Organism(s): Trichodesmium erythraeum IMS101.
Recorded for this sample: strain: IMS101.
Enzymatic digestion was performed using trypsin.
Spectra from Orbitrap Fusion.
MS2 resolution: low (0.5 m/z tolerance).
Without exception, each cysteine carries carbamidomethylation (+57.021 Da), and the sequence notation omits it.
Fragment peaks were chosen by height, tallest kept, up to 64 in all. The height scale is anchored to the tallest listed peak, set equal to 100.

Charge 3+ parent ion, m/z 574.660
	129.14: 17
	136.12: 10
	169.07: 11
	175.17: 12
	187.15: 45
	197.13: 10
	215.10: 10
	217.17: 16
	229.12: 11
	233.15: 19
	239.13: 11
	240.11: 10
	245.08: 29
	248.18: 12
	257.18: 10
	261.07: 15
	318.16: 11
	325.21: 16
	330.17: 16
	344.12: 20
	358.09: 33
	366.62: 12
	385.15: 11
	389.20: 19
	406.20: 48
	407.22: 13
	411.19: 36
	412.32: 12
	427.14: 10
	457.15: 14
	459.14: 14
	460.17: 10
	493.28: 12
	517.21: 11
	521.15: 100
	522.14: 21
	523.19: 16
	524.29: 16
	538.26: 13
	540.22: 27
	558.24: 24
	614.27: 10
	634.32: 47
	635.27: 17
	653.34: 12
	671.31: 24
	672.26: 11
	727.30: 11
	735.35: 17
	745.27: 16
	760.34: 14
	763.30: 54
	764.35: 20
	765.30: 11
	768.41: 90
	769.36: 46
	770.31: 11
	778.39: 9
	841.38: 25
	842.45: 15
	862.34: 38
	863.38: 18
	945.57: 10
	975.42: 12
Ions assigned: 136.12 is imm(Y) | 233.15 is a2 | 248.18 is y2 | 261.07 is b2 | 389.20 is b3 | 411.19 is y3 | 412.32 is y3 iso1 | 517.21 is b4 | 524.29 is y4 | 614.27 is b5 | 653.34 is y5-18 | 671.31 is y5 | 672.26 is y5 iso1 | 727.30 is b6 | 768.41 is y6 | 769.36 is y6 iso1 | 841.38 is b7 | 842.45 is b7 iso1
Assignment: M[+15.9949]LQKPLNIPFLYTK
Confidence: 0.99
Formula: C82H132N18O20S
Monoisotopic mass: 1720.9586 Da
Matched intensity: 30%
Protein: Glycoside hydrolase family 42 N-terminal domain-containing protein (Tery_4433, Q10WF4)
Residues: 245-258
Organism: Trichodesmium erythraeum
Stretches of unproven order: M1-L2, T13-K14